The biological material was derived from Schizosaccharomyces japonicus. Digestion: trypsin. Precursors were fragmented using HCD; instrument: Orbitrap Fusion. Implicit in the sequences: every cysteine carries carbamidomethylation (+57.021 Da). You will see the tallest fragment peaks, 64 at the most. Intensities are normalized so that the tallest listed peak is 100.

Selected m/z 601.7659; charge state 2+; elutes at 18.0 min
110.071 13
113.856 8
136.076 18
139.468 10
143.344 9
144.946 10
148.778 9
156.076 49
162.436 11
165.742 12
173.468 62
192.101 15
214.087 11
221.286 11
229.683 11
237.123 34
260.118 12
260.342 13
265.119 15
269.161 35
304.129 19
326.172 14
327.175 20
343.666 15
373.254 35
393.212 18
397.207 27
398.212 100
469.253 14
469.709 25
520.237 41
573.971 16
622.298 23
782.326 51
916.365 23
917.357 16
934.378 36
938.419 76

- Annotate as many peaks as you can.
  y1 = 156.076, y2 = 269.161, y5 = 622.298, y6 = 782.326, y8 = 938.419, y8++ = 469.709, y9++ = 520.237, b2 = 265.119, b8 = 934.378, b3-H2O = 304.129, b8-H2O = 916.365, a2 = 237.123, immonium H = 110.071, immonium Y = 136.076

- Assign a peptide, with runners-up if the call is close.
  1. YTGVCHTDLH, probability 99%

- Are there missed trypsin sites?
  Missed sites: 0.

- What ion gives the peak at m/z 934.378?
  The identity of the m/z 934.378 peak is b8: the first 8 residues (YTGVCHTD), charge 1+.

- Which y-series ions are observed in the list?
  y1, y2, y5, y6, y8 and y9.

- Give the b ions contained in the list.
  b2 and b8.